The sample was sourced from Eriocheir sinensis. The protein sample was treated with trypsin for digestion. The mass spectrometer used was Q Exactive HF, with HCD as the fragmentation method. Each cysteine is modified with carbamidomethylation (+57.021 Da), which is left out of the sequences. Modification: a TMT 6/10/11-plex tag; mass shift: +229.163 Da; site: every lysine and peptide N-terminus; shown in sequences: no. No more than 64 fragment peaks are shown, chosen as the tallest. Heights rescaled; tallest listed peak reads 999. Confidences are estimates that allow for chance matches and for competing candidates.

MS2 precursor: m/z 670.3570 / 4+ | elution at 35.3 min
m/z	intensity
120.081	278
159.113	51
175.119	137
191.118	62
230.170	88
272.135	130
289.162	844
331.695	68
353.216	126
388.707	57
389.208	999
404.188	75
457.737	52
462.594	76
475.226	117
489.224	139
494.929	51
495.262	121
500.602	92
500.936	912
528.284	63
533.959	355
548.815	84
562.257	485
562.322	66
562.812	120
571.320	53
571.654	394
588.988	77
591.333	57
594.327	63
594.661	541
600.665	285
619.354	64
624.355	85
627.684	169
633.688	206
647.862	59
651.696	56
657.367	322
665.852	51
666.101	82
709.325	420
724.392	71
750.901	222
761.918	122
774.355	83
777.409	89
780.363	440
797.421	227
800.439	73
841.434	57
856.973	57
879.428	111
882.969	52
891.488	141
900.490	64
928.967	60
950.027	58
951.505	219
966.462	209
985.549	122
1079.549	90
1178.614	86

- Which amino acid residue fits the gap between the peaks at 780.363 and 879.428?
  Peak-to-peak difference 99.065; matches valine (V), residue mass 99.068.

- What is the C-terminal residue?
  Arginine (R)

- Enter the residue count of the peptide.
  The peptide is 19 residues long.

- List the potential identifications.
  RFEDHNKDVLSVAFSADNR (confidence 0.99)

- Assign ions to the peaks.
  {"389.208": "b4²⁺", "500.936": "b8³⁺", "289.162": "y2", "562.257": "y5", "780.363": "y7", "709.325": "y6", "571.654": "b10³⁺", "533.959": "b9³⁺", "657.367": "b13³⁺", "600.665": "b11³⁺", "120.081": "immonium F", "797.421": "b17³⁺", "750.901": "b8²⁺", "951.505": "y15²⁺", "966.462": "y9", "633.688": "b12³⁺", "891.488": "b11-H2O²⁺", "175.119": "y1", "272.135": "y2-NH3", "985.549": "b13²⁺", "475.226": "y4", "879.428": "y8", "1079.549": "y10", "777.409": "b4", "230.170": "tag ion", "1178.614": "y11", "666.101": "precursor-NH3⁴⁺", "588.988": "y14³⁺", "462.594": "b7³⁺", "404.188": "y3", "800.439": "b9²⁺", "724.392": "internal DHNK", "331.695": "b3²⁺", "900.490": "b11²⁺", "950.027": "b12²⁺", "856.973": "b10²⁺", "457.737": "b5²⁺", "882.969": "y14²⁺", "665.852": "precursor-H2O⁴⁺"}

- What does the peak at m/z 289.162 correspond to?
  The ion at m/z 289.162 is y2, corresponding to the last 2 residues (NR), charge 1+.

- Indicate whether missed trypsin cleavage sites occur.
  Total missed: 2 (after R1 and K7).

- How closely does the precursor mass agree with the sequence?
  m/z (calc) = 670.3567; error = +0.4 ppm.